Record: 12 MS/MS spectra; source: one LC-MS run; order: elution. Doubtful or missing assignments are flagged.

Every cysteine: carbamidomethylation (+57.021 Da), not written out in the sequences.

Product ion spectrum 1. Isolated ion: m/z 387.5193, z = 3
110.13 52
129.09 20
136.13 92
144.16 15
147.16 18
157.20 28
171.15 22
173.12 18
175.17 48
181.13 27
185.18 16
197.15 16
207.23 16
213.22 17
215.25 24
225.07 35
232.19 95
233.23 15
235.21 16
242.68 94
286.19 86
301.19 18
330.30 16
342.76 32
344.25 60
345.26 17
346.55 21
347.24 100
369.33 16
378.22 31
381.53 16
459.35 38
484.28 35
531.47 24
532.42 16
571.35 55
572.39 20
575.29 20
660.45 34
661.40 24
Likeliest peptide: QNYALSHN(deam)GR, secure, 98%
Modified residues: deamidation on N8; Calculated monoisotopic mass: 1159.5370 Da; Explained intensity: 59%; Observed mass: 1159.536 Da
Explained peaks: Imm-H (110.13), Imm-Y (136.13), y1-18 (157.20), y1 (175.17), a2 or y2-17 (215.25), y2 (232.19), y4^2+ (242.68), y5^2+ (286.19), y6^2+ (342.76), y3 (347.24), a3 or y7^2+ (378.22), parent-18^3+ (381.53), y4 (484.28), y5 (571.35), y5 iso1 (572.39)

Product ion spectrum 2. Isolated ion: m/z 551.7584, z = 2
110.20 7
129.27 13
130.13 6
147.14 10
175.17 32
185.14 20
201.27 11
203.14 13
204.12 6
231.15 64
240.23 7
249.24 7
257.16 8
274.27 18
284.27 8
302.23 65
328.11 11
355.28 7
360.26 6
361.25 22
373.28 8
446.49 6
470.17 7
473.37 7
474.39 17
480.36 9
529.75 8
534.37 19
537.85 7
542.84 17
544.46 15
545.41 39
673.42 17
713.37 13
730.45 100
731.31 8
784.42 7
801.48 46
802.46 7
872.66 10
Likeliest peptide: DDAAGQAIAN(deam)R, probable, 95%
Modified residues: deamidation on N10; Calculated monoisotopic mass: 1101.5051 Da; Explained intensity: 73%; Observed mass: 1101.502 Da
Explained peaks: y1 (175.17), a2 (203.14), b2 (231.15), a3 (274.27), b3-18 (284.27), b3 (302.23), b4-18 (355.28), y3 (361.25), b4 (373.28), y4 (474.39), parent-18^2+ (542.84), y5 (545.41), y6 (673.42), y7-17 (713.37), y7 (730.45), y7 iso1 (731.31), y8-17 (784.42), y8 (801.48), y8 iso1 (802.46), y9 (872.66)

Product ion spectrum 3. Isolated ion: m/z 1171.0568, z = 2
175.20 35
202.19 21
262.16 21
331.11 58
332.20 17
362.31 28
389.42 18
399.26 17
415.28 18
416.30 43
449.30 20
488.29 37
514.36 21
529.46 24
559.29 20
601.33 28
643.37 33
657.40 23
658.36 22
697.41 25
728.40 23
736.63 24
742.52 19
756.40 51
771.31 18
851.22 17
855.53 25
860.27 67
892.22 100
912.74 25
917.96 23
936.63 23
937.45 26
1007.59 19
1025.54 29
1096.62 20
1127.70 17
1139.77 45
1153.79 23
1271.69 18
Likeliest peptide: SNELDPVN(deam)HGDLITSM(ox)GQLQR, probable, 90%
Modified residues: deamidation on N8 and oxidation on M16; Calculated monoisotopic mass: 2340.1016 Da; Explained intensity: 35%; Observed mass: 2340.099 Da
Explained peaks: y1 (175.20), b2 (202.19), b3 (331.11), y3-17 (399.26), y3 (416.30), b5 (559.29), y5 (601.33), y13^2+ (736.63), y16^2+ (892.22), y8 (936.63), b9 (1007.59), y20^2+ (1127.70)

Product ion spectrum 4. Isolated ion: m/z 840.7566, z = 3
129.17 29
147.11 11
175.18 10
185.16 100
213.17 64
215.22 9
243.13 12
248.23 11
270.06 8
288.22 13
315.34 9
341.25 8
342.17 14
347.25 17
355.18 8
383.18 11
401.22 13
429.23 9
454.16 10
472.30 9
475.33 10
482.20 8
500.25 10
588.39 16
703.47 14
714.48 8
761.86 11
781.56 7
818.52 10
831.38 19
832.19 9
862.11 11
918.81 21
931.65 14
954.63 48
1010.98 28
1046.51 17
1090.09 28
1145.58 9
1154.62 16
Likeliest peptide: VLESAIANAEHNDGAD(-h2o)IDDLKVTK, uncertain, 40% / VLESAIANAEHND(-h2o)GADIDDLKVTK, uncertain, 40%
Observed mass: 2519.248 Da
Explained peaks (best match): y1-18 (129.17), y1 (147.11), a2 (185.16), b2 (213.17), b4^2+ (215.22), y2 (248.23), b3 (342.17), y3 (347.25), a4 (401.22), b4 (429.23), a5 (472.30), y4 (475.33), b5-18 (482.20), b5 (500.25), y5 (588.39), y6 (703.47), y14^2+ (761.86), b8-17 (781.56), y7 (818.52), y16^2+ (862.11), y17^2+ (918.81), y8 (931.65), y18^2+ (954.63), y19^2+ (1010.98), y20^2+ (1046.51), y21^2+ (1090.09), y22-18^2+ (1145.58), y22^2+ (1154.62)

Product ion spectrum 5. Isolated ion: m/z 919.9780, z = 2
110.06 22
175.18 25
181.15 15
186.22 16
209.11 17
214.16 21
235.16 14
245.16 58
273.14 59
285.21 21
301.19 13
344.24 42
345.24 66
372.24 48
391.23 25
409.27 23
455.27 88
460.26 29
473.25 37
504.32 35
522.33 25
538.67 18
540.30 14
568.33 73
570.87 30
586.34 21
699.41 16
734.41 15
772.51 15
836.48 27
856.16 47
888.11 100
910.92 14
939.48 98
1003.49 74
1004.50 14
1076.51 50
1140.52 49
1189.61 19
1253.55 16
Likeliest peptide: (ac)-MVVTLIHPIAM(ox)DDGLR, probable, 85%
Modified residues: acetylation on the N-terminus and oxidation on M11; Calculated monoisotopic mass: 1837.9430 Da; Explained intensity: 58%; Observed mass: 1837.941 Da
Explained peaks: Imm-H (110.06), y1 (175.18), a2 (245.16), b2 (273.14), a3 (344.24), y3 (345.24), b3 (372.24), b4-18 (455.27), y4 (460.26), b4 (473.25), b5-18 (568.33), y10^2+ (570.87), b5 (586.34), b6 (699.41), y13^2+ (734.41), b7 (836.48), parent-18^2+ (910.92), y9 (1003.49), y9 iso1 (1004.50), y10 (1140.52), y11 (1253.55)

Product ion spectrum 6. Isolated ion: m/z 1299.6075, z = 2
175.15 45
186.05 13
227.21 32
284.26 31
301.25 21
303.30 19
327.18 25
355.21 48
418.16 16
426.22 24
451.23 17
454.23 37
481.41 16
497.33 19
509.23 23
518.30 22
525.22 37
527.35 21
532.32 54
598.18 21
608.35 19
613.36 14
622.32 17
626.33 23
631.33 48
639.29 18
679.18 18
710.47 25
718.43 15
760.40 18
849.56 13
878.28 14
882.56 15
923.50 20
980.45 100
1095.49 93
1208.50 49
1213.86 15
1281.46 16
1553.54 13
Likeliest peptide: TAPEGAVANAYDMVIN(deam)GYEVGGGSVR, secure, 99%
Modified residues: deamidation on N16; Calculated monoisotopic mass: 2597.2068 Da; Explained intensity: 52%; Observed mass: 2597.200 Da
Explained peaks: y1 (175.15), y4 (418.16), b6-18 (509.23), b6 (527.35), y6 (532.32), b7-18 (608.35), y7-18 (613.36), b7 (626.33), y7 (631.33), y8 (760.40), b10 (882.56), y9 (923.50), y10 (980.45), y11 (1095.49), y12 (1208.50), y24^2+ (1213.86)

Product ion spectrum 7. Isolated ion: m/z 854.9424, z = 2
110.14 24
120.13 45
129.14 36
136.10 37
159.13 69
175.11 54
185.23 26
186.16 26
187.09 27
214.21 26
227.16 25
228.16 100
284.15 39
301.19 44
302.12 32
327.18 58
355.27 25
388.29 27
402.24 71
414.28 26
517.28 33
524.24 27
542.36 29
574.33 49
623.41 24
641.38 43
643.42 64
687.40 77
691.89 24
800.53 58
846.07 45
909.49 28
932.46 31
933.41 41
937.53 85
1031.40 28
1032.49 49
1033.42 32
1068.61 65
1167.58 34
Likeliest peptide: (ac)-ANVSQVMHIIGDVAGR, probable, 85%
Modified residues: acetylation on the N-terminus; Calculated monoisotopic mass: 1707.8726 Da; Explained intensity: 58%; Observed mass: 1707.870 Da
Explained peaks: Imm-H (110.14), y1 (175.11), y2-18 (214.21), b2 (228.16), b3 (327.18), y4 (402.24), b4 (414.28), y5 (517.28), b5-18 (524.24), b5 (542.36), y6 (574.33), b6-18 (623.41), b6 (641.38), y7 (687.40), y13^2+ (691.89), y8 (800.53), parent-18^2+ (846.07), b8 (909.49), y9 (937.53), y10 (1068.61), y11 (1167.58)

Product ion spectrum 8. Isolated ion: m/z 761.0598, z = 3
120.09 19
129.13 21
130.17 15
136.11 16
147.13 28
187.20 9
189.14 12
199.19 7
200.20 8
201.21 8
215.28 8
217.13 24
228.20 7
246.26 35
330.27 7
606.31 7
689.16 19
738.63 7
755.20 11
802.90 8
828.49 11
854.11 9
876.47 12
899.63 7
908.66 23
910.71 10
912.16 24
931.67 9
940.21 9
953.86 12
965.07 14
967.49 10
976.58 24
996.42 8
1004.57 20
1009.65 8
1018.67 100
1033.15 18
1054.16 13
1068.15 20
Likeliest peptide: SELEAFEVALENVRPTVEVK, carrying a sodium ion in place of a proton (+21.982 Da) at an undetermined site, probable, 90%
Observed mass: 2280.158 Da
Explained peaks: Imm-F (120.09), y1-18 (129.13), y1 (147.13), a2 (189.14), b2-18 (199.19), b2 (217.13), y2-18 (228.20), y2 (246.26), b3 (330.27), y12^2+ or y18^3+ (689.16), y13^2+ (738.63), parent-18^3+ (755.20), y14^2+ (802.90), y7 (828.49), b15^2+ (854.11), y15^2+ (876.47), y16^2+ (912.16), b17^2+ (953.86), b9 or y17^2+ (976.58), b18-18^2+ (1009.65), b18^2+ (1018.67), y18^2+ (1033.15), b19^2+ (1068.15)

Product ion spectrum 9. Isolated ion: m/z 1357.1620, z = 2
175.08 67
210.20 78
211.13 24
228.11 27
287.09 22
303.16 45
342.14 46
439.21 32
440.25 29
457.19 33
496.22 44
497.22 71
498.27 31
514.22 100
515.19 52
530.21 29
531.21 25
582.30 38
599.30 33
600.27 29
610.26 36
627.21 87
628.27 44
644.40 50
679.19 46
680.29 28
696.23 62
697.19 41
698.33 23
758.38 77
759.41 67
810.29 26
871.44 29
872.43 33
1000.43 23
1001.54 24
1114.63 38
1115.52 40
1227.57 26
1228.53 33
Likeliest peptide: (carb)-NANDGISIAQTTEGALNEINNNLQR, outside chance, 30%
Observed mass: 2712.309 Da
Explained peaks: y1 (175.08), y2 (303.16), b5-18 (497.22), b5-18 iso1 (498.27), y4 (530.21), b6-18 (610.26), y5 (644.40), y6 (758.38), b8-18 (810.29), y7 (871.44), y8 (1000.43), y9 (1114.63), y10 (1227.57)

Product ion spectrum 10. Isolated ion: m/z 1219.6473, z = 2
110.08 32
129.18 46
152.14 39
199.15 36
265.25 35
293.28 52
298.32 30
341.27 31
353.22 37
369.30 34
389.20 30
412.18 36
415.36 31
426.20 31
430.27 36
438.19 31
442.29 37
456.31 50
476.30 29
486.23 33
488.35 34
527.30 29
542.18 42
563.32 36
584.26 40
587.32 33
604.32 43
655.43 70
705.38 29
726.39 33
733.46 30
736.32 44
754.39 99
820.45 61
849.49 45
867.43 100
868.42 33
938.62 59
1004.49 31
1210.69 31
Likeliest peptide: (ac)-HIYAQVIAPNGSEVLVAASTVEK, outside chance, 35%
Observed mass: 2437.280 Da
Explained peaks: Imm-H (110.08), y1-18 (129.18), a1 (152.14), a2 (265.25), b2 (293.28), b3 (456.31), y4 (476.30), b4 (527.30), y5 (563.32), b5 (655.43), y7 (705.38), b6 (754.39), b7-18 (849.49), b8 (938.62), parent-18^2+ (1210.69)

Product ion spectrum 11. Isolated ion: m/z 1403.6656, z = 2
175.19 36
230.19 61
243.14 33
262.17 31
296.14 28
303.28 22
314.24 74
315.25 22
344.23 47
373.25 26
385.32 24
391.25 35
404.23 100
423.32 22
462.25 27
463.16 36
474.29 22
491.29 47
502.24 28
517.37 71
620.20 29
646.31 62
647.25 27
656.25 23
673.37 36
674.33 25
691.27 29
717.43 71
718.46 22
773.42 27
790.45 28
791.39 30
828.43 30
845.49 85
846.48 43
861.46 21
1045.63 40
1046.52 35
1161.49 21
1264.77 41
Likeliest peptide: ELAVQSAN(deam)STNSQSDLDSIQAEITQR, outside chance, 20% / ELAVQSANSTNSQSDLDSIQ(deam)AEITQR, outside chance, 20% / ELAVQSANSTN(deam)SQSDLDSIQAEITQR, outside chance, 20% / ELAVQ(deam)SANSTNSQSDLDSIQAEITQR, outside chance, 10%
Observed mass: 2805.317 Da
Explained peaks (best match): y1 (175.19), b2 (243.14), b3-18 (296.14), y2 (303.28), b3 (314.24), a4 (385.32), y3 (404.23), y4 (517.37), y5 (646.31), y5 iso1 (647.25), y6 (717.43), y6 iso1 (718.46), y7-17 (828.43), y7 (845.49), y7 iso1 (846.48), y9 (1045.63)

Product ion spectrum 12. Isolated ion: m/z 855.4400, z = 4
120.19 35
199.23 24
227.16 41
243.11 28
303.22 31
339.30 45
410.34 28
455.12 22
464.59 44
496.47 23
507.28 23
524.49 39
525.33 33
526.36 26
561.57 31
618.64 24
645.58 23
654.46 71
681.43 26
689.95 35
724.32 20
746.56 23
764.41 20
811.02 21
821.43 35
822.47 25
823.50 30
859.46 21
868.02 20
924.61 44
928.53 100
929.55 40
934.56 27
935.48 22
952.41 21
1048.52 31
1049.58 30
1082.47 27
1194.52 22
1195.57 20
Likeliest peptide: NVHLSGGVGIGGVLEPLQAN(deam)PTIIEDNCFIGAR, uncertain, 45% / NVHLSGGVGIGGVLEPLQANPTIIEDN(deam)CFIGAR, outside chance, 15% / NVHLSGGVGIGGVLEPLQ(deam)ANPTIIEDNCFIGAR, outside chance, 5%
Observed mass: 3417.731 Da
Explained peaks (best match): Imm-F (120.19), y3 (303.22), b11^2+ (496.47), y11^2+ (654.46), b8 (764.41), y14^2+ (811.02), b9 (821.43), b10 (934.56), y8 (952.41), b12 (1048.52), y10 (1194.52), y10 iso1 (1195.57)

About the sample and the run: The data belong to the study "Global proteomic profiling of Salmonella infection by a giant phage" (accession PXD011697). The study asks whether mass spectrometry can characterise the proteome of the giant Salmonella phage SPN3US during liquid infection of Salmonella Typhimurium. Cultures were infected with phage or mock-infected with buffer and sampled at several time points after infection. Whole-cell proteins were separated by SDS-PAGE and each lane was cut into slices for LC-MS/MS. Conditions of this sample: organism: Salmonella enterica serovar Typhimurium; material: cells; medium: M9CA medium with glucose. Protease: trypsin. Recorded on Orbitrap Fusion Lumos. Fragment tolerance: 0.5 m/z.